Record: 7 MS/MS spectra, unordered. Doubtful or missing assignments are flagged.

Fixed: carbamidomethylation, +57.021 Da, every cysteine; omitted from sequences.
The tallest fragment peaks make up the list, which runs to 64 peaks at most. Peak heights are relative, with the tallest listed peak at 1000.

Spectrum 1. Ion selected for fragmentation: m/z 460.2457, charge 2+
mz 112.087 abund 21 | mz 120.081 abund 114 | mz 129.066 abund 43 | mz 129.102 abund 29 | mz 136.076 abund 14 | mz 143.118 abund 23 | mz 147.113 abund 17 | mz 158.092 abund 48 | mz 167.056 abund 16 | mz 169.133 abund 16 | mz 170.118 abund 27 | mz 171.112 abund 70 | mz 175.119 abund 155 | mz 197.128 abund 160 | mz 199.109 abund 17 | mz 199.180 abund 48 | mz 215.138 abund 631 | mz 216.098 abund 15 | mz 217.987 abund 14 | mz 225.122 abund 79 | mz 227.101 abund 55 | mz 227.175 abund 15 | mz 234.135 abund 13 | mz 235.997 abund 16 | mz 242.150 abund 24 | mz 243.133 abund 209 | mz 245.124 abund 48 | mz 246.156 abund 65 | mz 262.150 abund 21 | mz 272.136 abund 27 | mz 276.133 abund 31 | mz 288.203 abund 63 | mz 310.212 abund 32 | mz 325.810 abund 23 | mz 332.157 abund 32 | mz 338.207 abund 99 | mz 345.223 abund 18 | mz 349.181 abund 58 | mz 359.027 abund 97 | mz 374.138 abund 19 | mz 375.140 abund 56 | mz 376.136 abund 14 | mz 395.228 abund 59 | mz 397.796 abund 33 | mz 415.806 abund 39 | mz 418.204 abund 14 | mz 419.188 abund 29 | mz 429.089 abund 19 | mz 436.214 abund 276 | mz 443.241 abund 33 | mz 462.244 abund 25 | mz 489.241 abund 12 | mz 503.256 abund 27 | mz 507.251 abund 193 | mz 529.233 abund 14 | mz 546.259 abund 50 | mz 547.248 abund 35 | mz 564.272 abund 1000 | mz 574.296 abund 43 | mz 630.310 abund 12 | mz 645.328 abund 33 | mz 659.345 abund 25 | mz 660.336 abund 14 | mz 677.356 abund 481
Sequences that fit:
- ELLGASSSR (confident)
Matched peaks: immonium R-NH3 = 112.09 | GA internal = 129.07 | LG-CO internal = 143.12 | y_1-NH3 = 158.09 | LG internal = 171.11 | y_1 = 175.12 | LL-CO internal = 199.18 | a_2 = 215.14 | GAS internal = 216.10 | b_2-H2O = 225.12 | LL internal = 227.18 | LGA internal = 242.15 | b_2 = 243.13 | y_2-NH3 = 245.12 | y_2 = 262.15 | y_3-NH3 = 332.16 | b_3-H2O = 338.21 | y_3 = 349.18 | b_4-H2O = 395.23 | y_4-H2O = 418.20 | y_4-NH3 = 419.19 | y_4 = 436.21 | y_5-H2O = 489.24 | y_5 = 507.25 | y_6-H2O = 546.26 | y_6-NH3 = 547.25 | y_6 = 564.27 | y_7-H2O = 659.35 | y_7-NH3 = 660.34 | y_7 = 677.36

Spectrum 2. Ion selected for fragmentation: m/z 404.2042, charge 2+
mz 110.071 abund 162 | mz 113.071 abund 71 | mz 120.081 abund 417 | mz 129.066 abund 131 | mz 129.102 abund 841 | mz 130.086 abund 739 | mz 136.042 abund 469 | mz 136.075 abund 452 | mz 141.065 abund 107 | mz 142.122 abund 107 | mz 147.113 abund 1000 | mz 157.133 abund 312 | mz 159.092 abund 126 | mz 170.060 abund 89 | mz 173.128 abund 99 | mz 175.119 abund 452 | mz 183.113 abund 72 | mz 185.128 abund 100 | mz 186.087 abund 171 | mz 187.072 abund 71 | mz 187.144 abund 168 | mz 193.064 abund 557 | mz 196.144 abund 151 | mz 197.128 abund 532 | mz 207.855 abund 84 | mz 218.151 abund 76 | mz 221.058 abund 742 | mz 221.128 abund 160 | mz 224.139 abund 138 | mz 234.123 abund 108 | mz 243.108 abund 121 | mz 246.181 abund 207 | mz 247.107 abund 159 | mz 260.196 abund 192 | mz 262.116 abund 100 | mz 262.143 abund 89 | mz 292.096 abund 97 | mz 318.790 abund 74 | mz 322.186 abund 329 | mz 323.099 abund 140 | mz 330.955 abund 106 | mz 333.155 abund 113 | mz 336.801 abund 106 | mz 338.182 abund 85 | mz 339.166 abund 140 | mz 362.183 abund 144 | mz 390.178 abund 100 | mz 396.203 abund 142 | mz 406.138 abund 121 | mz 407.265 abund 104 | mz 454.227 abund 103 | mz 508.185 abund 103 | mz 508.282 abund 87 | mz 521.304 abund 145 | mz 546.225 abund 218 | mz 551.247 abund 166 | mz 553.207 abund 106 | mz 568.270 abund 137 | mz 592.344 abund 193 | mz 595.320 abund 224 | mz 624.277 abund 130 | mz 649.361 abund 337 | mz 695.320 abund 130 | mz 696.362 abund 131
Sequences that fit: none found

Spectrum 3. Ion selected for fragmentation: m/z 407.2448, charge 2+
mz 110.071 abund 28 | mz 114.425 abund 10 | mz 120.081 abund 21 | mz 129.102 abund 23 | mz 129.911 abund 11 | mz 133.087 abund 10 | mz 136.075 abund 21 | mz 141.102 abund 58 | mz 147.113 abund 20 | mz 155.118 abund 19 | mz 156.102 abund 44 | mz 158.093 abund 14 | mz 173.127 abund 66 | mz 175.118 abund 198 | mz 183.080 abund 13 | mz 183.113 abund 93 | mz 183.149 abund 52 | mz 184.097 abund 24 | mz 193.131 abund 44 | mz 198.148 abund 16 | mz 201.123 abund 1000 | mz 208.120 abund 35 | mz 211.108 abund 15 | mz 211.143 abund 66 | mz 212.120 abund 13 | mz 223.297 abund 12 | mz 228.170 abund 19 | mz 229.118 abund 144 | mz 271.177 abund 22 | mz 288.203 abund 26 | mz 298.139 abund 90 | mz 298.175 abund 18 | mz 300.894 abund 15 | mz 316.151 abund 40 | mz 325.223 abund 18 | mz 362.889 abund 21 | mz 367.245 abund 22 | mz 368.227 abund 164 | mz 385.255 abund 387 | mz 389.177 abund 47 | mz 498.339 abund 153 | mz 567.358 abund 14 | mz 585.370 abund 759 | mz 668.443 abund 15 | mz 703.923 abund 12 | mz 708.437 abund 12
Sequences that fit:
- DLSLPLR (fairly confident)
Matched peaks: y_1-NH3 = 158.09 | y_1 = 175.12 | LP-CO internal = 183.15 | a_2 = 201.12 | b_2-H2O = 211.11 | LP internal = 211.14 | b_2 = 229.12 | y_2-NH3 = 271.18 | y_2 = 288.20 | b_3-H2O = 298.14 | SLP internal = 298.18 | b_3 = 316.15 | y_3-H2O = 367.25 | y_3-NH3 = 368.23 | y_3 = 385.26 | y_4 = 498.34 | y_5-H2O = 567.36 | y_5 = 585.37

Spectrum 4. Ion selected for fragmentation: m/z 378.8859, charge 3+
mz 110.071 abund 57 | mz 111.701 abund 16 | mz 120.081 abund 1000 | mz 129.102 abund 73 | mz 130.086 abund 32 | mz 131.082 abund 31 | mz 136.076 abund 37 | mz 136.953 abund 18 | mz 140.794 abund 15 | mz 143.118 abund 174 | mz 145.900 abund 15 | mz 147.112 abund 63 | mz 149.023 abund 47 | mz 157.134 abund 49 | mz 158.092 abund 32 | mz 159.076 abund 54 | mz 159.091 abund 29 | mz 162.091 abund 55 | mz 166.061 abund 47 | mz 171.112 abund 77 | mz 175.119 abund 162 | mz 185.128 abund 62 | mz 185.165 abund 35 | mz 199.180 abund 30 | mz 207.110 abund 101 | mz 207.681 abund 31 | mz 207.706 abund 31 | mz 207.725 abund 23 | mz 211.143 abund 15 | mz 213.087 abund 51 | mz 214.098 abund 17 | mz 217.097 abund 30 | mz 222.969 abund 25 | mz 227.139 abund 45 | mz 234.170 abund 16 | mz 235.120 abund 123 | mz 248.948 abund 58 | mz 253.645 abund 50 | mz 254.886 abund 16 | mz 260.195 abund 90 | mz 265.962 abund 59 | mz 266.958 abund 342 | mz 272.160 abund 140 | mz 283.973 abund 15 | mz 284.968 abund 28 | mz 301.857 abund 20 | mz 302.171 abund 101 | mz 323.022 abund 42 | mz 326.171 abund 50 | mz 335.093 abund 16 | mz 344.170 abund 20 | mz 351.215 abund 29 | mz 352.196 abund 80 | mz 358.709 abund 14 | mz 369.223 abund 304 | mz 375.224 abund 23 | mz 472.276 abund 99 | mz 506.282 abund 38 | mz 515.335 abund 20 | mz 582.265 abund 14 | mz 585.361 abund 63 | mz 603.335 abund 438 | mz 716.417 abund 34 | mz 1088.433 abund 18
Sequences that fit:
- FSALIPHPPR (fairly confident)
Matched peaks: immonium H = 110.07 | immonium F = 120.08 | SA-CO internal = 131.08 | AL-CO internal = 157.13 | y_1-NH3 = 158.09 | SA internal = 159.08 | y_1 = 175.12 | AL internal = 185.13 | a_2 = 207.11 | IP internal = 211.14 | b_2-H2O = 217.10 | PH internal = 235.12 | y_4++ = 253.65 | SAL internal = 272.16 | y_5++ = 302.17 | y_3-H2O = 351.22 | y_3-NH3 = 352.20 | y_6++ = 358.71 | y_3 = 369.22 | y_4 = 506.28 | y_5 = 603.34 | y_6 = 716.42

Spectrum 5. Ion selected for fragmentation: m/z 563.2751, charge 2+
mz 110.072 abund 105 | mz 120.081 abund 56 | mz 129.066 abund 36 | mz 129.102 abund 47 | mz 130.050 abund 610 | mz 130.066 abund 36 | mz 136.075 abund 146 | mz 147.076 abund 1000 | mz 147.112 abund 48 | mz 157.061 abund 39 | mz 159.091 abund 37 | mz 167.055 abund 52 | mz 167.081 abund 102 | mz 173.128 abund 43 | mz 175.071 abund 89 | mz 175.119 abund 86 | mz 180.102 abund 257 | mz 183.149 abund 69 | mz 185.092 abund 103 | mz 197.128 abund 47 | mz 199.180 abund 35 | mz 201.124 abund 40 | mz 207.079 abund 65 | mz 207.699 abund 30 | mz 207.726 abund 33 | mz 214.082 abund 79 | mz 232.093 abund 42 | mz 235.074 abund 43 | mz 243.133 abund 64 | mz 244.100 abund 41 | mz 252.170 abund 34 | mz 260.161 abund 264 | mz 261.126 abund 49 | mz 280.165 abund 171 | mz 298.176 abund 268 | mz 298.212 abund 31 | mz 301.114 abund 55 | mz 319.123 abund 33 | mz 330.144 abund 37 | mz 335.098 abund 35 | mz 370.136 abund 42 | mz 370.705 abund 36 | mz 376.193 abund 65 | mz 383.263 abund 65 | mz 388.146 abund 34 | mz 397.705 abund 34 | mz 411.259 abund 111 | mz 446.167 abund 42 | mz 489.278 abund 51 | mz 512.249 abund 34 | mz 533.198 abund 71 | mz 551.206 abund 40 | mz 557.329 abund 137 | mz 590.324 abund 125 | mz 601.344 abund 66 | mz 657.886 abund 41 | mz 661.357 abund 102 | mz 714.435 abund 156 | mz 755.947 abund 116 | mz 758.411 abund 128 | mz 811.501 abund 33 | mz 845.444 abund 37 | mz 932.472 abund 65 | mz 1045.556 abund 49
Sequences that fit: no reliable match

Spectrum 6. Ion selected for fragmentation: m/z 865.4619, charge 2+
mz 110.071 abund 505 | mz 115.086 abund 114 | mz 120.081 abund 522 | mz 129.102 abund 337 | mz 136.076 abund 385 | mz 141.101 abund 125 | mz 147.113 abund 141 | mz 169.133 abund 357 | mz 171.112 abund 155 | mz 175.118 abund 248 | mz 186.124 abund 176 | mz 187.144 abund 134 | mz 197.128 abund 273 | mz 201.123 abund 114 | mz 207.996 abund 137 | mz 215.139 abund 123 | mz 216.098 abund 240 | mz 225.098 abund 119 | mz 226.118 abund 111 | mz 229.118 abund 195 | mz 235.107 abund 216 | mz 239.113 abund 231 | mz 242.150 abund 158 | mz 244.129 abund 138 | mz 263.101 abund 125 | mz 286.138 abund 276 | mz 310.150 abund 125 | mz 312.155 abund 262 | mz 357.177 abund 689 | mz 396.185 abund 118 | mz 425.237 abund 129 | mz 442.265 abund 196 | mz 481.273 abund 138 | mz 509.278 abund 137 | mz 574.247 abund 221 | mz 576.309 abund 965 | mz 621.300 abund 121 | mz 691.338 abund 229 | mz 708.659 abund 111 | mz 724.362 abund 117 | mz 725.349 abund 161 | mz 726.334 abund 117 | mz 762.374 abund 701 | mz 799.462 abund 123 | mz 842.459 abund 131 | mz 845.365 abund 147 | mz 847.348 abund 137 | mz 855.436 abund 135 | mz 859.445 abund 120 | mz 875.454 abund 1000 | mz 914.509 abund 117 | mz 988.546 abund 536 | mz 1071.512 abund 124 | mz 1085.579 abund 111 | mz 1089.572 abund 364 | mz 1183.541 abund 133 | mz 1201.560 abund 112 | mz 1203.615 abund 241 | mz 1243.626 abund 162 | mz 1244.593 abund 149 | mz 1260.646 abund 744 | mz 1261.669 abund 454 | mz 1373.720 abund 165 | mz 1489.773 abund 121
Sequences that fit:
- AGIDLGNTIIADGSGLSR (confident)
Matched peaks: GI internal = 171.11 | y_1 = 175.12 | TI-CO internal = 187.14 | TI-H2O internal = 197.13 | LS internal = 201.12 | TI internal = 215.14 | NT internal = 216.10 | ID internal = 229.12 | b_3 = 242.15 | GID internal = 286.14 | b_4 = 357.18 | NTII internal = 442.27 | b_6-H2O = 509.28 | y_6 = 576.31 | y_7 = 691.34 | b_8-H2O = 724.36 | b_8-NH3 = 725.35 | y_8 = 762.37 | y_9 = 875.45 | y_10 = 988.55 | y_11 = 1089.57 | y_12 = 1203.62 | y_13-NH3 = 1243.63 | y_13 = 1260.65 | y_14 = 1373.72

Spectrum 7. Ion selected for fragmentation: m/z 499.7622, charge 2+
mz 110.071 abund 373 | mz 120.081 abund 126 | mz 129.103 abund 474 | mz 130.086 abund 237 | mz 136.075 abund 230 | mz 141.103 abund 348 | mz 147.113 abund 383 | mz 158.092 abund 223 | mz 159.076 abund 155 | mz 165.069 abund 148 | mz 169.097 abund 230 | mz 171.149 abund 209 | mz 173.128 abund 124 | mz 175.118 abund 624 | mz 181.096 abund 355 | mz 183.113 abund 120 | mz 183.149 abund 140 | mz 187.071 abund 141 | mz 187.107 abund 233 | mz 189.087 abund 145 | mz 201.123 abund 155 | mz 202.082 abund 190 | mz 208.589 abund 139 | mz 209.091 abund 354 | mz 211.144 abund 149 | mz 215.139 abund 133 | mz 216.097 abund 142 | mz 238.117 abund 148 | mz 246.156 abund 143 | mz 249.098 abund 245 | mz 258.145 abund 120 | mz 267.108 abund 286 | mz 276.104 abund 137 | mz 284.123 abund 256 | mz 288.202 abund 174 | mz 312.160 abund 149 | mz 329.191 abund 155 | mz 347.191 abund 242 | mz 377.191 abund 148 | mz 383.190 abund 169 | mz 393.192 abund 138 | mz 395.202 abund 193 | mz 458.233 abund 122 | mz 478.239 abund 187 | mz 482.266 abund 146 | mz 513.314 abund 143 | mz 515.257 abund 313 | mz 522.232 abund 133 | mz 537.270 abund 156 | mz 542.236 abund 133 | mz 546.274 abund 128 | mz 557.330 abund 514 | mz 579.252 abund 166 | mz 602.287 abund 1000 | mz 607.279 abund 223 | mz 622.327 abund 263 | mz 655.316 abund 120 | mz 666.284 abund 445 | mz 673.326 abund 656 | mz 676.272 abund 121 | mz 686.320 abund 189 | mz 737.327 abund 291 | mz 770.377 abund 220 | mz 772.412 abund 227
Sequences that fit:
- EPGGTPLAEK (leaning)
Matched peaks: y_1-H2O = 129.10 | y_1-NH3 = 130.09 | y_1 = 147.11 | b_2-H2O = 209.09 | y_2-H2O = 258.15 | b_3 = 284.12 | y_3 = 347.19 | y_5 = 557.33 | y_8 = 772.41

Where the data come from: Cleavage enzyme: trypsin. Data were collected with HCD fragmentation on Q Exactive.